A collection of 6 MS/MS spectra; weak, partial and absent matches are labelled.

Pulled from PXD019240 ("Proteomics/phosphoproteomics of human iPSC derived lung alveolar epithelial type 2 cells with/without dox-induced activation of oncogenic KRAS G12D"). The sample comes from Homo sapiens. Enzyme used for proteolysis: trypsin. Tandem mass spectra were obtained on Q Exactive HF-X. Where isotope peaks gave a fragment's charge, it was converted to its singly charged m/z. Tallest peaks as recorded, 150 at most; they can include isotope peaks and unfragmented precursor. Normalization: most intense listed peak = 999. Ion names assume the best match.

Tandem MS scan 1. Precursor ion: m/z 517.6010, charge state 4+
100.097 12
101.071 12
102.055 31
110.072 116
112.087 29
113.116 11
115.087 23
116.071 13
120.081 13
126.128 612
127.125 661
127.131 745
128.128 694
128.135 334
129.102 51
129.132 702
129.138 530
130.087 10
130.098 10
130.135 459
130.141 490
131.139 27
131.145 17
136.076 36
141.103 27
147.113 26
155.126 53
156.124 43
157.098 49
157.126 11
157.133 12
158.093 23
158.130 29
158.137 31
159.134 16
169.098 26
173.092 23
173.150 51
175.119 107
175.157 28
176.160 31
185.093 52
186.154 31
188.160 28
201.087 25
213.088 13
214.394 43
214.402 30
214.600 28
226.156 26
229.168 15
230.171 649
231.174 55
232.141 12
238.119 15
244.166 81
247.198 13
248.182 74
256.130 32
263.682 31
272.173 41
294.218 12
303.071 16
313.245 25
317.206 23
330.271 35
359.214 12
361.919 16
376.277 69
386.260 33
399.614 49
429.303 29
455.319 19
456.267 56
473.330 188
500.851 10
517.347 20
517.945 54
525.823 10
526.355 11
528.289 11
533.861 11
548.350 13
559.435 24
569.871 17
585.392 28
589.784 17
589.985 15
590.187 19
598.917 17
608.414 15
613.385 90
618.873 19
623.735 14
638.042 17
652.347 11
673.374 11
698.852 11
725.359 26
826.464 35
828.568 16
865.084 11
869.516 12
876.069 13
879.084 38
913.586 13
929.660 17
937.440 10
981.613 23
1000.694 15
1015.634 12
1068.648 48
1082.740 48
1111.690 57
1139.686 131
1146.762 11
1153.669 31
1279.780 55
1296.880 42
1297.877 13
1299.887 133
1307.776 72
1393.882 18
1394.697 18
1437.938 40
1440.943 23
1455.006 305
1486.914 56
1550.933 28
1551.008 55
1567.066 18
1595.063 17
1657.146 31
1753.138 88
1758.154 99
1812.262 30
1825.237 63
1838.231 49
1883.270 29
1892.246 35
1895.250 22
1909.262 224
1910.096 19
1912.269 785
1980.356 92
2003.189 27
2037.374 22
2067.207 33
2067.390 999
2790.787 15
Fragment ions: y1 +K[TMT6plex] at 376.277; y2 +P at 473.330; y4 +VK[TMT6plex] at 929.660; y5 +A at 1000.694; y5 2+ at 500.851; y7 +PK[TMT6plex] at 1455.006; y8 +K[TMT6plex] at 1812.262; y10 +PA at 1980.356; b2 +SP at 185.093; b3 +A at 256.130; b4 +K[TMT6plex] at 613.385; b7 2+ +PK[TMT6plex]A at 569.871; b9 +VK[TMT6plex] at 1595.063; y2-H2O at 455.319; b3-H2O at 238.119; a2 at 157.098; a4 at 585.392; a9 at 1567.066; precursor at 2067.390; cleaved tag at 230.171; reporter at 126.128; reporter at 127.125; reporter at 127.131; reporter at 128.128; reporter at 128.135; reporter at 129.132; reporter at 129.138; reporter at 130.135; reporter at 130.141; reporter at 131.139; reporter at 131.145; cleaved tag isotope at 231.174
What it could be: {"SPAK[TMT6plex]PK[TMT6plex]AVK[TMT6plex]PK[TMT6plex]": "85%"}

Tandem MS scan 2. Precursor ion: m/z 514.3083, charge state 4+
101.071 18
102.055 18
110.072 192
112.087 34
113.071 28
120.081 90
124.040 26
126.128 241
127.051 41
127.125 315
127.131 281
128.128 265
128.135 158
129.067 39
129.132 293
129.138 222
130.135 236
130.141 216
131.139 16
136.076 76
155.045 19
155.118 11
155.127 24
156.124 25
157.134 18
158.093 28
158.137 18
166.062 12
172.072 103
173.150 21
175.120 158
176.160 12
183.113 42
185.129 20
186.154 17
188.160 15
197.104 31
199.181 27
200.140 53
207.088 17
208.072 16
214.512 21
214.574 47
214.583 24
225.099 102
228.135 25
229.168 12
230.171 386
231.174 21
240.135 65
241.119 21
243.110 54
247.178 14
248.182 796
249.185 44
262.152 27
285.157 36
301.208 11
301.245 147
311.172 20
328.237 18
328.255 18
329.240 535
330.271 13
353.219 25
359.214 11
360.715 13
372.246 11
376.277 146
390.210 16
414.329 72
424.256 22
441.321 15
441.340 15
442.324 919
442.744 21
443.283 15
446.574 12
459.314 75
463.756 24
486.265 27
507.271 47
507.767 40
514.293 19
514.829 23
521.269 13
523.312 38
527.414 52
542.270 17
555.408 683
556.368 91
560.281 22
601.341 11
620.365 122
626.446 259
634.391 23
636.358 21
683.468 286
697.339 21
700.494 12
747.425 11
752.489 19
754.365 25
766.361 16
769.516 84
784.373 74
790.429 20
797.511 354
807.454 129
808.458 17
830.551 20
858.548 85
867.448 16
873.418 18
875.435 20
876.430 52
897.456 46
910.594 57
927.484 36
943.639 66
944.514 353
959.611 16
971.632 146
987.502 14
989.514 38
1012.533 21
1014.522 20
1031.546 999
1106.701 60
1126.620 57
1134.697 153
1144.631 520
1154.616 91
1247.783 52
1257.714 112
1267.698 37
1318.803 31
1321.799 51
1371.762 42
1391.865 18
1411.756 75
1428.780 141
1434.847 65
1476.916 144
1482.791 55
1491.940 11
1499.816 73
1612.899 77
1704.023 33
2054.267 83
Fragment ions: y1 +K[TMT6plex] at 376.277; y2 +M[Oxidation] at 523.312; y3 +P at 620.365; b1 +[TMT6plex]-A at 301.208; b2 +A at 372.246; b4 +EK[TMT6plex] at 858.548; b5 +L at 971.632; b6 +Y at 1134.697; b7 +L at 1247.783; y2-CH4SO at 459.314; y3-CH4SO at 556.368; a4 at 830.551; a5 at 943.639; a6 at 1106.701; immonium E at 102.055; immonium Y at 136.076; cleaved tag at 230.171; reporter at 126.128; reporter at 127.125; reporter at 127.131; reporter at 128.128; reporter at 128.135; reporter at 129.132; reporter at 129.138; reporter at 130.135; reporter at 130.141; reporter at 131.139; cleaved tag isotope at 231.174
What it could be: {"[TMT6plex]-AAEK[TMT6plex]LYLADPM[Oxidation]K[TMT6plex] selected as M+1": "80%"}

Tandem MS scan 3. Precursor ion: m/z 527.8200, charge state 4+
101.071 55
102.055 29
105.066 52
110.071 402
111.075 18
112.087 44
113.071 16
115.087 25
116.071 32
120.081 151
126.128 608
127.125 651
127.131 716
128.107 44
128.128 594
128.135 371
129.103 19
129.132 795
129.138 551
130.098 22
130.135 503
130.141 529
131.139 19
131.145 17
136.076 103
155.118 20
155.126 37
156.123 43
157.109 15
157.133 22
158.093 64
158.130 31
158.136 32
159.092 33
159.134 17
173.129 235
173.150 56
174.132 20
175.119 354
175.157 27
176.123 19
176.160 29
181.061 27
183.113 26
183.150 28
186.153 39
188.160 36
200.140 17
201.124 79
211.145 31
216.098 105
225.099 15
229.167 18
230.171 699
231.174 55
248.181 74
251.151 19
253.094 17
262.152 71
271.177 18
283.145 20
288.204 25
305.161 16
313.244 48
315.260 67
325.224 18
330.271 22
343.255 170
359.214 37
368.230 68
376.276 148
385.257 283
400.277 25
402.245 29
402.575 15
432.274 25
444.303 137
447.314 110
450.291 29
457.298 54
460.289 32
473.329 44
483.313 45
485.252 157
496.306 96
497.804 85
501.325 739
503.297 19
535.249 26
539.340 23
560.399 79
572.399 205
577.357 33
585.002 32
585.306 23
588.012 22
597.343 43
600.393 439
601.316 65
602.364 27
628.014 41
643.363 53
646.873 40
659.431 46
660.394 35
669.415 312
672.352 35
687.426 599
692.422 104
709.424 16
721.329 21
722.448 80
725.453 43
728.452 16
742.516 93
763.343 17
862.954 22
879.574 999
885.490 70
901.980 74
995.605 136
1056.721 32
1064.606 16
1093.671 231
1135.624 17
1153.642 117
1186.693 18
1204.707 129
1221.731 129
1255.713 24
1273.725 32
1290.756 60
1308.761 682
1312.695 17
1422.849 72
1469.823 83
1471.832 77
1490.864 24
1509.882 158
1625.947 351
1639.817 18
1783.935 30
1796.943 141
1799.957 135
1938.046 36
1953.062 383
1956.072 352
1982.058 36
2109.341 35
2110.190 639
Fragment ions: y1 +R at 175.119; y2 +L at 288.204; y3 +P at 385.257; y4 +K[TMT6plex] at 742.516; y5 +H at 879.574; y6 2+ +N[Deamidated] at 497.804; y7 +V at 1093.671; y8 +Q at 1221.731; y9 +S at 1308.761; b1 +[TMT6plex]-L at 343.255; b2 +T at 444.303; b3 +G at 501.325; b4 +V at 600.393; b5 +S at 687.426; y1-H2O at 157.109; y1-NH3 at 158.093; y2-NH3 at 271.177; y3-NH3 at 368.230; y8-NH3 at 1204.707; y9-H2O at 1290.756; y11-H2O at 1490.864; b3-H2O at 483.313; b5-H2O at 669.415; a1 at 315.260; a3 at 473.329; a4 at 572.399; a5 at 659.431; int. SI-CO at 173.129; int. SI-H2O at 183.113; int. PL-CO at 183.150; int. SI at 201.124; int. PL at 211.145; int. SQ at 216.098; int. N[Deamidated]H-CO at 225.099; int. N[Deamidated]H at 253.094; int. VN[Deamidated]HK[TMT6plex] at 709.424; immonium Q at 101.071; immonium H at 110.071; immonium R-NH3 at 112.087; cleaved tag at 230.171; reporter at 126.128; reporter at 127.125; reporter at 127.131; reporter at 128.128; reporter at 128.135; reporter at 129.132; reporter at 129.138; reporter at 130.135; reporter at 130.141; reporter at 131.139; reporter at 131.145; immonium H isotope at 111.075; int. SI-CO isotope at 174.132; y1 isotope at 176.123; cleaved tag isotope at 231.174
What it could be: {"[TMT6plex]-LTGVSISQVN[Deamidated]HK[TMT6plex]PLR": "99%"}

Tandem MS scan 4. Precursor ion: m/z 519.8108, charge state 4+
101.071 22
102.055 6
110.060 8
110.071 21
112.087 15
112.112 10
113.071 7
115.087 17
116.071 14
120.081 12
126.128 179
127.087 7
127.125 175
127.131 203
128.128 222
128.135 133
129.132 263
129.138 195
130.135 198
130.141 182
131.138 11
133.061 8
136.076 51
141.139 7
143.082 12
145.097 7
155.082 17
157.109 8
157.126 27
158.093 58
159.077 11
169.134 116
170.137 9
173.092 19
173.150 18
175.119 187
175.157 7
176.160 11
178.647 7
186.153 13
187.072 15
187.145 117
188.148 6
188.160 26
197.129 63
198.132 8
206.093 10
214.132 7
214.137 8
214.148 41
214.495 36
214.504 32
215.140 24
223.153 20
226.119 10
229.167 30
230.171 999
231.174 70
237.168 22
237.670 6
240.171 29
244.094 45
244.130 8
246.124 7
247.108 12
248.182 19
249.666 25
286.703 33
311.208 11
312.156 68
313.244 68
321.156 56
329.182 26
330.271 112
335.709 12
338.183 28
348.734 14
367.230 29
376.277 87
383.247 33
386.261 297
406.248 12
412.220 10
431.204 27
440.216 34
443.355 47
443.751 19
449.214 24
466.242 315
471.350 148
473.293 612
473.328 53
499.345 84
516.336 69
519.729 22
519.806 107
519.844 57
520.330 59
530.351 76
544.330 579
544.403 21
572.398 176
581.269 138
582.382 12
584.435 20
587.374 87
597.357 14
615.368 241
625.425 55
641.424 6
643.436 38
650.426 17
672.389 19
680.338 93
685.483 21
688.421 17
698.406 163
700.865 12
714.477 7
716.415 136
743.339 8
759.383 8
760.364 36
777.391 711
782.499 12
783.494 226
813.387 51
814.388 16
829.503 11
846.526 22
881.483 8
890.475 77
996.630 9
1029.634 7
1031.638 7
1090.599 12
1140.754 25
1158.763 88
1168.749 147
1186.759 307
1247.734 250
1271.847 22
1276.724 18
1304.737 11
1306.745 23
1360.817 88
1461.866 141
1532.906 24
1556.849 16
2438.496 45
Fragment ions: y1 +R at 175.119; y2 +Y at 338.183; y3 +Q at 466.242; y4 +D at 581.269; y5 +V at 680.338; y6 +P at 777.391; y7 +L at 890.475; y8 +K[TMT6plex] at 1247.734; y9 +I at 1360.817; y10 +T at 1461.866; y11 +A at 1532.906; b2 +K[TMT6plex]D at 473.293; b3 +A at 544.330; b4 +A at 615.368; b5 +T at 716.415; b6 +I at 829.503; b7 +K[TMT6plex] at 1186.759; b8 2+ +L at 650.426; y1-H2O at 157.109; y1-NH3 at 158.093; y2-NH3 at 321.156; y3-NH3 at 449.214; y6-H2O at 759.383; y6-NH3 at 760.364; b4-H2O at 597.357; b5-H2O at 698.406; b6-H2O 2+ at 406.248; b7-H2O at 1168.749; b8-H2O 2+ at 641.424; a1 at 330.271; a3 at 516.336; a4 at 587.374; a5 at 688.421; a7 at 1158.763; int. AA-CO at 115.087; int. AA at 143.082; int. AT-CO at 145.097; int. AT-H2O at 155.082; int. DA-CO at 159.077; int. PV-CO at 169.134; int. AT at 173.092; int. DA at 187.072; int. TI-CO at 187.145; int. PV at 197.129; int. TI at 215.140; int. AAT-H2O at 226.119; int. DQ at 244.094; int. AAT at 244.130; int. PVD at 312.156; int. PVDQ at 440.216; int. IK[TMT6plex]-CO at 443.355; int. IK[TMT6plex] at 471.350; int. TIK[TMT6plex] at 572.398; int. IK[TMT6plex]L at 584.435; int. ATIK[TMT6plex] at 643.436; int. TIK[TMT6plex]L at 685.483; immonium Q at 101.071; immonium R-NH3 at 112.087; immonium Y at 136.076; cleaved tag at 230.171; reporter at 126.128; reporter at 127.125; reporter at 127.131; reporter at 128.128; reporter at 128.135; reporter at 129.132; reporter at 129.138; reporter at 130.135; reporter at 130.141; reporter at 131.138; int. PV-CO isotope at 170.137; int. TI-CO isotope at 188.148; int. PV isotope at 198.132; cleaved tag isotope at 231.174
What it could be: {"K[TMT6plex]DAATIK[TMT6plex]LPVDQYR": "95%"}

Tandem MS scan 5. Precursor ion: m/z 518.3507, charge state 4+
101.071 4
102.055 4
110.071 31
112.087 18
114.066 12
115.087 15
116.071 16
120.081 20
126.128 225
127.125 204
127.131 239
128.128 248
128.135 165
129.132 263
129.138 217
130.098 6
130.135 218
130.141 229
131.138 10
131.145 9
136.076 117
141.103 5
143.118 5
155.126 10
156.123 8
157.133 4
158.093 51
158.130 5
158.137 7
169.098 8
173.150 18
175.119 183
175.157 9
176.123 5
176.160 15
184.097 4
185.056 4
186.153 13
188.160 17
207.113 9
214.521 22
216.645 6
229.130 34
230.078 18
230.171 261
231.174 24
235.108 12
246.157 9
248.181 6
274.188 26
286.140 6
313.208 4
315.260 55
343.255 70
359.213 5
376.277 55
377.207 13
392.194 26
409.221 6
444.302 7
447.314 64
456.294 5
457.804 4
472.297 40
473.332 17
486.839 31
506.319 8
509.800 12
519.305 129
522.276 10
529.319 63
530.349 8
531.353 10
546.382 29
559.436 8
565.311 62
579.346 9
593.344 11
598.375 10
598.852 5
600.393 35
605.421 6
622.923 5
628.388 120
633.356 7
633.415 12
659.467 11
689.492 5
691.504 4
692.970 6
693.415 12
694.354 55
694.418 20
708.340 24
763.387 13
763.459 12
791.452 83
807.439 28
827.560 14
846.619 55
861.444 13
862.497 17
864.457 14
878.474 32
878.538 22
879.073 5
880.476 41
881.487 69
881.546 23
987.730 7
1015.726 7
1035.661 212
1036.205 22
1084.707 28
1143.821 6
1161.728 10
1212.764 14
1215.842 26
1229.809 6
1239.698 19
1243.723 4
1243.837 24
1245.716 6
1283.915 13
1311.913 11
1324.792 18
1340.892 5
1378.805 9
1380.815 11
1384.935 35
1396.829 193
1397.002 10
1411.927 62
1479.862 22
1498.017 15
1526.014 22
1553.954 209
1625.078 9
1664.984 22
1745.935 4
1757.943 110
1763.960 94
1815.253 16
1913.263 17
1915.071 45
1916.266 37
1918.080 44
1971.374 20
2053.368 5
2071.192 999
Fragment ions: y1 +K[TMT6plex] at 376.277; y2 +A at 447.314; y3 +V at 546.382; y4 +L at 659.467; y6 +PA at 827.560; b2 +[TMT6plex]-K[Succinyl]A at 529.319; b4 +K[TMT6plex]K[TMT6plex] at 1243.837; b5 +P at 1340.892; b6 +A at 1411.927; a4 at 1215.842; cleaved tag at 230.171; reporter at 126.128; reporter at 127.125; reporter at 127.131; reporter at 128.128; reporter at 128.135; reporter at 129.132; reporter at 129.138; reporter at 130.135; reporter at 130.141; reporter at 131.138; reporter at 131.145; cleaved tag isotope at 231.174
What it could be: {"[TMT6plex]-K[Succinyl]AK[TMT6plex]K[TMT6plex]PALVAK[TMT6plex]": "40%"}

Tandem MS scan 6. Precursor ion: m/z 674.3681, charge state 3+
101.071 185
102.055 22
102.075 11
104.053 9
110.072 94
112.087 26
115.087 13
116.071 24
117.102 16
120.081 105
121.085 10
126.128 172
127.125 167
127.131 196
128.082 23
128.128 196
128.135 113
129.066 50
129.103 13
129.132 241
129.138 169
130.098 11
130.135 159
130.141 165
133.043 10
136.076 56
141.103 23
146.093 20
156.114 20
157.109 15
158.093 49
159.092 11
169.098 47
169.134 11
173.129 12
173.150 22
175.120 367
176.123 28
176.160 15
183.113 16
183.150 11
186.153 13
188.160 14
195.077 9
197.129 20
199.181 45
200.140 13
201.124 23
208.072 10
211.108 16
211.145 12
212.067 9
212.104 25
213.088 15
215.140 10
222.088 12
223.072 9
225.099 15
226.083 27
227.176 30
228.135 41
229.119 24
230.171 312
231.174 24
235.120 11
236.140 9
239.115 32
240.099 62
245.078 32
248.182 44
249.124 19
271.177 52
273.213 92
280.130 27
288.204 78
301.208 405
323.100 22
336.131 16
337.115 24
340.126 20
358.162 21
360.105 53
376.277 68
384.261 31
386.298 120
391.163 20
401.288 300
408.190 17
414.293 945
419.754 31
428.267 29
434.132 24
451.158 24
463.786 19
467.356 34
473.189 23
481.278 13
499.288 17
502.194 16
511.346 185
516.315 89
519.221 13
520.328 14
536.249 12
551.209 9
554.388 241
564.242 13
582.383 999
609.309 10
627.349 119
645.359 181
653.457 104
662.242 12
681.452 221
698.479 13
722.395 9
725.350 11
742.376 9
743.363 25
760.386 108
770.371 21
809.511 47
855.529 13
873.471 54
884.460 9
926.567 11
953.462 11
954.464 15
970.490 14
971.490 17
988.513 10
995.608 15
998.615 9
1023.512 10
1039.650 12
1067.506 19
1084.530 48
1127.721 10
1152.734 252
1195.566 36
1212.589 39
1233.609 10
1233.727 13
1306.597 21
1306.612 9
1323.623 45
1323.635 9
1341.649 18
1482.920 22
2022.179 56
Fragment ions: y1 +R at 175.120; y2 +I at 288.204; y3 +L at 401.288; y4 +D at 516.315; y5 +E at 645.359; y6 +D at 760.386; y7 +L at 873.471; y8 +N[Ammonia-loss] at 970.490; y9 +N at 1084.530; y10 +Q at 1212.589; b1 +[TMT6plex]-A at 301.208; b2 +L at 414.293; b3 +P at 511.346; b4 +A at 582.383; b5 +V at 681.452; b6 +Q at 809.511; y1-H2O at 157.109; y1-NH3 at 158.093; y2-NH3 at 271.177; y3-NH3 at 384.261; y4-NH3 at 499.288; y5-H2O at 627.349; y6-H2O at 742.376; y6-NH3 at 743.363; y8-NH3 at 953.462; y9-NH3 at 1067.506; y10-NH3 at 1195.566; y11-NH3 at 1323.623; a1 at 273.213; a2 at 386.298; a4 at 554.388; a5 at 653.457; int. PA-CO at 141.103; int. PA at 169.098; int. N[Ammonia-loss]L-CO at 183.113; int. LP-CO at 183.150; int. LI-CO at 199.181; int. VQ-CO at 200.140; int. LD-CO at 201.124; int. N[Ammonia-loss]L at 211.108; int. LP at 211.145; int. NN[Ammonia-loss] at 212.067; int. LI at 227.176; int. VQ at 228.135; int. LD at 229.119; int. DE at 245.078; int. QNN[Ammonia-loss] at 340.126; int. LDE at 358.162; int. DED at 360.105; int. LDED at 473.189; immonium Q at 101.071; immonium E at 102.055; immonium R-NH3 at 112.087; cleaved tag at 230.171; reporter at 126.128; reporter at 127.125; reporter at 127.131; reporter at 128.128; reporter at 128.135; reporter at 129.132; reporter at 129.138; reporter at 130.135; reporter at 130.141; immonium Q isotope at 102.075; y1 isotope at 176.123; cleaved tag isotope at 231.174; y8 isotope at 971.490
What it could be: {"[TMT6plex]-ALPAVQQNN[Ammonia-loss]LDEDLIR": "45%", "[TMT6plex]-ALPAVQQN[Ammonia-loss]NLDEDLIR": "25%"}
The fragments leave the site open.